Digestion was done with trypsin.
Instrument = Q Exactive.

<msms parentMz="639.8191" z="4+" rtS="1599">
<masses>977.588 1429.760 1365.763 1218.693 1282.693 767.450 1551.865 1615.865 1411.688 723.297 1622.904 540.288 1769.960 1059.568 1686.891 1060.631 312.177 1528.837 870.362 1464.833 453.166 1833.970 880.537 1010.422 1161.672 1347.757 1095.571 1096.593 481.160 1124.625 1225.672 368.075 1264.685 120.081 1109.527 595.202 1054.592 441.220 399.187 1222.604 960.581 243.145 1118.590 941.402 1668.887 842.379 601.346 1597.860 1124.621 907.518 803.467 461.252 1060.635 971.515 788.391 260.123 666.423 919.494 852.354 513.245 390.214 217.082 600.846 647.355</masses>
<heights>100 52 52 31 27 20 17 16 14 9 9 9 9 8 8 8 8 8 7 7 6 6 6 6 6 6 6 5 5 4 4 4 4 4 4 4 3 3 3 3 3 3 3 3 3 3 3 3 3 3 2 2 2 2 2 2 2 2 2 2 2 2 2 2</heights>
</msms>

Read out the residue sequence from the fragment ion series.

Precursor m/z 639.8191, charge 4+, neutral mass 2555.247 Da.

y series from the C-terminal end, starting value H2O + H+ (19.018):
y2 312.177: +293.159 = a gap that could be H + R
y3 441.220: +129.043 = E
y4 540.288: +99.068 = V
y6 767.450: +227.162 = a gap that could be K + V
y7 880.537: +113.087 = L/I
y8 977.588: +97.051 = P
y9 1124.625: +147.037 = M(+15.99)
y10 1225.672: +101.047 = T
y11 1282.693: +57.021 = G
y12 1429.760: +147.067 = F
y13 1528.837: +99.077 = V
y14 1615.865: +87.028 = S
y15 1686.891: +71.026 = A
y16 1833.970: +147.079 = F
Difference between MH+ and the last y ion: 722.28 = unidentified residues

b-ion series, N-terminus onward, starting at 1.007 (a proton):
b2 217.082: +216.075 = a gap that could be D + T, or E + S
b3 368.075: +150.993 = C(+47.98)
b4 481.160: +113.085 = L/I
b5 595.202: +114.042 = N
b6 723.297: +128.095 = K
b7 870.362: +147.065 = F
b8 941.402: +71.040 = A

The steps fix <gap 216.075>C[+47.9847]LNKFASVFGTM[+15.9949]PL<gap 227.162>VE<gap 293.159>, where a mass stands for residues that they leave open. Any L could be I.

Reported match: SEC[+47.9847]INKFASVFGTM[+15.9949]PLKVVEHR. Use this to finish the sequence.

216.075: SE, 216.075 by calculation
227.162: KV, 227.163 by calculation
293.159: HR, 293.160 by calculation
Total: 2555.251 Da calculated, 2555.247 Da from the precursor.

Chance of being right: 90%
Ion assignments:
| m/z | ion |
|---|---|
| 977.588 | y(8) |
| 1429.760 | y(12) |
| 1365.763 | y(12)-CH4SO |
| 1218.693 | y(11)-CH4SO |
| 1282.693 | y(11) |
| 767.450 | y(6) |
| 1551.865 | y(14)-CH4SO |
| 1615.865 | y(14) |
| 723.297 | b(6) |
| 1622.904 | y(15)-CH4SO |
| 540.288 | y(4) |
| 1769.960 | y(16)-CH4SO |
| 1686.891 | y(15) |
| 1060.631 | y(9)-CH4SO |
| 312.177 | y(2) |
| 1528.837 | y(13) |
| 870.362 | b(7) |
| 1464.833 | y(13)-CH4SO |
| 453.166 | a(4) |
| 1833.970 | y(16) |
| 880.537 | y(7) |
| 1010.422 | b(9)-H2O |
| 1161.672 | y(10)-CH4SO |
| 481.160 | b(4) |
| 1124.625 | y(9) |
| 1225.672 | y(10) |
| 368.075 | b(3) |
| 1264.685 | y(11)-H2O |
| 120.081 | imm F |
| 595.202 | b(5) |
| 441.220 | y(3) |
| 243.145 | int(NK) |
| 941.402 | b(8) |
| 1668.887 | y(15)-H2O |
| 1597.860 | y(14)-H2O |
| 461.252 | int(NKFA) |
| 852.354 | b(7)-H2O |
| 390.214 | int(NKF) |
| 217.082 | b(2) |